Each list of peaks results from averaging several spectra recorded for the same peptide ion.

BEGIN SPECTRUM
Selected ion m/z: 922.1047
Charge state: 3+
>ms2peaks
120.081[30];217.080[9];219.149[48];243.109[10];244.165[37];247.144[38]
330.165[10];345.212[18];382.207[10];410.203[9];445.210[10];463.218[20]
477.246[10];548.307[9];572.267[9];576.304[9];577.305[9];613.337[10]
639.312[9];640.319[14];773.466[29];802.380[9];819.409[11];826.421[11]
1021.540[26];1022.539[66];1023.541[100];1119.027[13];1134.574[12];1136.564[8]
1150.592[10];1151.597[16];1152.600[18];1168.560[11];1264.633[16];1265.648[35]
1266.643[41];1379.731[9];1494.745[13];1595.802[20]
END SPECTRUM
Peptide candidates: {"EAGGIVSDFTGGHN[+0.9840]YM[+15.9949]LTGNIVAGNPR": "30%", "EAGGIVSDFTGGHNYM[+15.9949]LTGN[+0.9840]IVAGNPR": "25%", "GKSYNNYLFAM[+15.9949]YQDNQRLIAAHM": "10%"}
Annotation (first sequence): y6 613.337; b5-H2O 410.203; imm. F 120.081

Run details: The sample derives from Escherichia coli. The method of fragmentation was HCD.